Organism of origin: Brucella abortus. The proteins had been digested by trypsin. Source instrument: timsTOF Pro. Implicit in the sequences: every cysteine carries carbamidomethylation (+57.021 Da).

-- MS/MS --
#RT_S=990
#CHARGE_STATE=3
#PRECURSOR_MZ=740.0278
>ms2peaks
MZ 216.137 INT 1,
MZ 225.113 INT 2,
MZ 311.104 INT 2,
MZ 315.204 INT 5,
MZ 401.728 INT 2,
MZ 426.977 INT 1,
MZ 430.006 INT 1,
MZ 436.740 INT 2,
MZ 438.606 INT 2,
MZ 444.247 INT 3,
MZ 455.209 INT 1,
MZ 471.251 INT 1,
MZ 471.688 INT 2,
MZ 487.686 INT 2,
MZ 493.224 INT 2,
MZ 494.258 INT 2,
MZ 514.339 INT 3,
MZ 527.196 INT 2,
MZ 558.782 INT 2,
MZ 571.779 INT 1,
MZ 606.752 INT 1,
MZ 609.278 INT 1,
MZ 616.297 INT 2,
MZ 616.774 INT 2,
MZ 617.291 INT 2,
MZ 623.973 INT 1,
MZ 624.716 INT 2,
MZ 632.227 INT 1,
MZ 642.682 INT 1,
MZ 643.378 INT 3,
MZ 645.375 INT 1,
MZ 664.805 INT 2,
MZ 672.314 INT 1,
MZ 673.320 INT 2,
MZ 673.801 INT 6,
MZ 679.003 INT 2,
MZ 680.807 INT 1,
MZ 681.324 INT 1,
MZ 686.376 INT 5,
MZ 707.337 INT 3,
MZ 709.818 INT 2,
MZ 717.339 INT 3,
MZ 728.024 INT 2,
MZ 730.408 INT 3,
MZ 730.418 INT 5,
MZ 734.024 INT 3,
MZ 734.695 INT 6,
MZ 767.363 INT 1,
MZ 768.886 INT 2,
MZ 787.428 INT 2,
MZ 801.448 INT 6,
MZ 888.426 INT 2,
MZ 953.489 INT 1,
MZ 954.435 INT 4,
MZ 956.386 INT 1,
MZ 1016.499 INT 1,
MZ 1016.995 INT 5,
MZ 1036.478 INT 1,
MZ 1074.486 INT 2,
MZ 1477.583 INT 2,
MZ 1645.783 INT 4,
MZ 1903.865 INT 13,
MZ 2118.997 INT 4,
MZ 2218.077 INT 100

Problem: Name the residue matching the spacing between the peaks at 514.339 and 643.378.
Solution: Delta = 129.039; match: glutamate (E) (residue mass 129.043).

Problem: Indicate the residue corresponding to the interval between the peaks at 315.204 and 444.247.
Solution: Delta = 129.043; match: glutamate (E) (residue mass 129.043).

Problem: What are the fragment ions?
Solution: 514.339 y5 | 643.378 y6 | 730.408 y7 | 801.448 y8 | 436.740 y9 2+ | 558.782 y11 2+ | 680.807 y13 2+ | 1645.783 y16 | 1016.499 y19 2+ | 2118.997 y20 | 315.204 b3 | 444.247 b4 | 686.376 b6 | 787.428 b7 | 494.258 b9 2+ | 616.297 b11 2+ | 673.801 b12 2+ | 1903.865 b18 | 1036.478 b20 2+ | 672.314 y13-NH3 2+ | 707.337 y14-H2O 2+ | 664.805 b12-H2O 2+ | 734.024 parent-H2O 3+ | 2218.077 parent

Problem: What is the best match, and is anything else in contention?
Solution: VSKEELTAEDEDAASEAKPAK
Estimated probability: 99%

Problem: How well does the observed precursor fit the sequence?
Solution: Referenced to the computed m/z of 740.0289, the error is -1.5 ppm.

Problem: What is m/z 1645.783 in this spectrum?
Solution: That peak, m/z 1645.783, is y16: the last 16 residues (LTAEDEDAASEAKPAK), charge 1+.

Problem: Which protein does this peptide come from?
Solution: Trigger factor (tig, Q57DK9), residues 435 to 455.

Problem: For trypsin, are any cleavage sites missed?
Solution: 1 missed: after K3.